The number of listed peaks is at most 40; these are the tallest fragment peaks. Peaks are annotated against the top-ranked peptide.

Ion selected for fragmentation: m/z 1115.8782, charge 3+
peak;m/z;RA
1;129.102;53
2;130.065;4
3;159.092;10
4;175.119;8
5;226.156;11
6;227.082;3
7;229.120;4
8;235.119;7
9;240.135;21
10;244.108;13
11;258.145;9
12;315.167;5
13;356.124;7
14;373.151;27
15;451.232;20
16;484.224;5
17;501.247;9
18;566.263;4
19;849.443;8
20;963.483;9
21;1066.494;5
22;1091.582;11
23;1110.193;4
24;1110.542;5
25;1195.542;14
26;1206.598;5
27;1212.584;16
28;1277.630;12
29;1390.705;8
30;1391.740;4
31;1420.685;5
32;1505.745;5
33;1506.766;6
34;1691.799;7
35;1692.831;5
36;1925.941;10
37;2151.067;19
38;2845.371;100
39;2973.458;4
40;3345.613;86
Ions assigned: 175.119 [y1]; 451.232 [y3]; 566.263 [y4]; 849.443 [y7]; 1091.582 [y9]; 1206.598 [y10]; 1277.630 [y11]; 1390.705 [y12]; 1505.745 [y13]; 1691.799 [y14]; 1925.941 [y16]; 963.483 [y16++]; 2151.067 [y18]; 2845.371 [y24]; 2973.458 [y25]; 244.108 [b2]; 373.151 [b3]; 501.247 [b4]; 1066.494 [b9]; 1195.542 [b10]; 1420.685 [b12]; 484.224 [b4-NH3]; 1110.193 [p-NH3+++]; 3345.613 [p]; 226.156 [int. KP]; 235.119 [int. PH]; 240.135 [int. EK-H2O]; 258.145 [int. EK]; 315.167 [int. GEK]; 159.092 [imm W]
Shortlist:
- WGEKPSFAYEPKPHWDIADELGILDFER, 0.99
Mods: none; Formula: C157H221N37O45; Monoisotopic mass: 3344.6142 Da; Cleavages seen: 16 of 27; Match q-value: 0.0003; Protein match: Serine--tRNA ligase (serS, P37464); Position in protein: 127-154; Organism: Bacillus subtilis

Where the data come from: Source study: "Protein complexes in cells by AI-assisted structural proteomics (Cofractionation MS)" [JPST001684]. Taxonomy: Bacillus subtilis subsp. subtilis str. 168. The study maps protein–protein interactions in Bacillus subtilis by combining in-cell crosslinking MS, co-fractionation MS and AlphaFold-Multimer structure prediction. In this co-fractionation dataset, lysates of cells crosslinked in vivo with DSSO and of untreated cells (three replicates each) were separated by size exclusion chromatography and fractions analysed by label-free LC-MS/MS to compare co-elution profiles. Sample details: strain: 168. Proteolytic enzyme: trypsin. Recorded on Q Exactive.